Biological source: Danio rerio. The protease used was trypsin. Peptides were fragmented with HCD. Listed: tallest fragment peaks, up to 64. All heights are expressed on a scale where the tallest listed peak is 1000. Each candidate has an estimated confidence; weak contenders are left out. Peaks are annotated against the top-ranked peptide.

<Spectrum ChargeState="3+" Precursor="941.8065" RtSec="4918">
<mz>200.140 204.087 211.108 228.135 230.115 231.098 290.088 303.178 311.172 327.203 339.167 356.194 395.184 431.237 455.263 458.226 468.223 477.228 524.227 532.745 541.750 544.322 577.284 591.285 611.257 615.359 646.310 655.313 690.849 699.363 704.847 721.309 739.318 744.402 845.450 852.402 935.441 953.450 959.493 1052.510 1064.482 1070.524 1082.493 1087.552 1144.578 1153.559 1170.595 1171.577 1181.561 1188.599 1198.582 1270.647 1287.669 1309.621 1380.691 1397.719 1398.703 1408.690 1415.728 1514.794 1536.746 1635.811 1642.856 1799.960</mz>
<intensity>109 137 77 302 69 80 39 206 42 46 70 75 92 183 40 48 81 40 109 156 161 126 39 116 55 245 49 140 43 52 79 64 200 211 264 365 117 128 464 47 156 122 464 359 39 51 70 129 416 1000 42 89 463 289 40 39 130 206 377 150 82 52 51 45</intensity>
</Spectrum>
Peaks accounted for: y3 +GAR = 303.178; y4 +Q = 431.237; y5 +L = 544.322; y6 +A = 615.359; y7 +E = 744.402; y8 +T = 845.450; y9 +N = 959.493; y10 +Q = 1087.552; y11 +T = 1188.599; y12 +V = 1287.669; y13 +Q = 1415.728; y14 +V = 1514.794; y15 +Q = 1642.856; b3 +AWH = 395.184; b4 +E = 524.227; b5 +S = 611.257; b6 +Q = 739.318; b7 +I = 852.402; b8 +T = 953.450; b8++ = 477.228; b9 +E = 1082.493; b9++ = 541.750; b10 +V = 1181.561; b10++ = 591.285; b11 +Q = 1309.621; b11++ = 655.313; b12 +V = 1408.690; b12++ = 704.847; b13 +Q = 1536.746; b14 +V = 1635.811; y10-NH3 = 1070.524; y11-H2O = 1170.595; y11-NH3 = 1171.577; y12-NH3 = 1270.647; y13-H2O = 1397.719; y13-NH3 = 1398.703; y13-H2O++ = 699.363; b6-H2O = 721.309; b8-H2O = 935.441; b8-H2O++ = 468.223; b9-H2O = 1064.482; b9-H2O++ = 532.745; b11-H2O++ = 646.310; a10 = 1153.559; a12 = 1380.691; int(VQ-CO) = 200.140; int(VQ) = 228.135; int(TQ) = 230.115; int(TE) = 231.098; int(VQV) = 327.203; int(QVQ) = 356.194; int(VQVQ) = 455.263; int(ESQI) = 458.226
Suggested sequence: AWHESQITEVQVQVTQNTEALQGAR 0.99
PTMs: none | Chemical formula: C120H191N37O42 | Theoretical neutral mass: 2822.3947 Da | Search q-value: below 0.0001 | Precursor neutral mass: 2822.398 Da | Order not shown by the fragments: A1-H3, G23-R25